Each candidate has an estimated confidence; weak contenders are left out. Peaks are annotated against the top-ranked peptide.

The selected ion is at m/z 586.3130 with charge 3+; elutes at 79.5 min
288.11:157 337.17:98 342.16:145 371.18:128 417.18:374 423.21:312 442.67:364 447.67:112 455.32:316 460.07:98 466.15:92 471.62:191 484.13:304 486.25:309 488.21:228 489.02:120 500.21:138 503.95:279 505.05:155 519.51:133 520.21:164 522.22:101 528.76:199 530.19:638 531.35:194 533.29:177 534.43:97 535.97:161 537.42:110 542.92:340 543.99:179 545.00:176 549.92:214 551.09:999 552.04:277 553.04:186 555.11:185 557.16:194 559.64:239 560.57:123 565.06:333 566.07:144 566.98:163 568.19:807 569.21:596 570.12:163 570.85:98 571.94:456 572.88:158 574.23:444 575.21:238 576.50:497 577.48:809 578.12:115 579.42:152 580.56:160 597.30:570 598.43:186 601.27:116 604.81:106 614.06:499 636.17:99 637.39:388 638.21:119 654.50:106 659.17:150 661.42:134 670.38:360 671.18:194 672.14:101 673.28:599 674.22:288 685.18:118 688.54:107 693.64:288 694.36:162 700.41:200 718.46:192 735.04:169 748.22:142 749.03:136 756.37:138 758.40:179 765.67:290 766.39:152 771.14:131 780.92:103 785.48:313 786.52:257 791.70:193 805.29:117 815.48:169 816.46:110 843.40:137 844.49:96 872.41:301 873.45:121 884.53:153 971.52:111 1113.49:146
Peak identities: 423.21 y3, 673.28 y5, 843.40 y7, 503.95 y8^2, 637.39 y11^2, 758.40 y13^2, 371.18 b4, 484.13 b5, 597.30 b6, 971.52 b10, 486.25 b10^2, 542.92 b11^2, 718.46 b14^2, 577.48 b12-18^2, 598.43 b6+i, 674.22 y5+i, 844.49 y7+i
First choice: GAIEILGPYGISYTFR
P(correct): 99%
Calculated mass: 1755.9196 Da
Precursor error: -1.4 ppm
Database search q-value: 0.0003
Measured neutral mass: 1755.917 Da

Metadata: Digest: trypsin. The fragments were produced by CID. Expect fragment mass errors of up to 0.5 m/z.